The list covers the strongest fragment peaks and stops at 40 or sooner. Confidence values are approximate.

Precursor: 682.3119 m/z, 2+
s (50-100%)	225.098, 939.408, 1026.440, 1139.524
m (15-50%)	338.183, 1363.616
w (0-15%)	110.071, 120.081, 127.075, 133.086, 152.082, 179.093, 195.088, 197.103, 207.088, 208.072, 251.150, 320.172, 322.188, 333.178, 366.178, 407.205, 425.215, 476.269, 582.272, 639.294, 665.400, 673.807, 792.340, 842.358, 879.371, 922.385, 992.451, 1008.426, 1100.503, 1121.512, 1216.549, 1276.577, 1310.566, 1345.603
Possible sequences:
  SHLSPMEMERF (confident, 99%)
Modifications: none
Calculated monoisotopic mass: 1362.6060 Da
Share of listed intensity explained: 87%
Bonds covered: 7 of 10
Protein: Lysine-specific demethylase RSBN1L (RSBN1L, Q6PCB5)
Location: 370-380
Observed mass: 1362.609 Da
Order taken from the database: M6-E7, M8-E9, R10-F11
Ions assigned: immonium H = 110.071; immonium F = 120.081; a2 = 197.103; b2-H2O = 207.088; b2 = 225.098; internal HL = 251.150; b3-H2O = 320.172; y2 = 322.188; b3 = 338.183; b4-H2O = 407.205; b4 = 425.215; y4 = 582.272; y6 = 842.358; y7-NH3 = 922.385; y7 = 939.408; y8-H2O = 1008.426; y8 = 1026.440; y9-H2O = 1121.512; y9 = 1139.524; y10 = 1276.577; prec = 1363.616

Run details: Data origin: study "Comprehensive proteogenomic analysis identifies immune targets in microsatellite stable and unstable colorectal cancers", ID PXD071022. Species: Homo sapiens. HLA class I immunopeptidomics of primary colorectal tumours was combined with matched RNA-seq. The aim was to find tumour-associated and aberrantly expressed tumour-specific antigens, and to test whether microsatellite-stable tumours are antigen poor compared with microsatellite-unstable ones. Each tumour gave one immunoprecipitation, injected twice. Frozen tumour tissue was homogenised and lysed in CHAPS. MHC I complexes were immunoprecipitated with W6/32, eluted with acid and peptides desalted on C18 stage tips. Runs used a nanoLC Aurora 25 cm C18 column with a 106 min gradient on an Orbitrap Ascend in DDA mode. These are peptides measured without any protease digest. These spectra were measured on Orbitrap Ascend.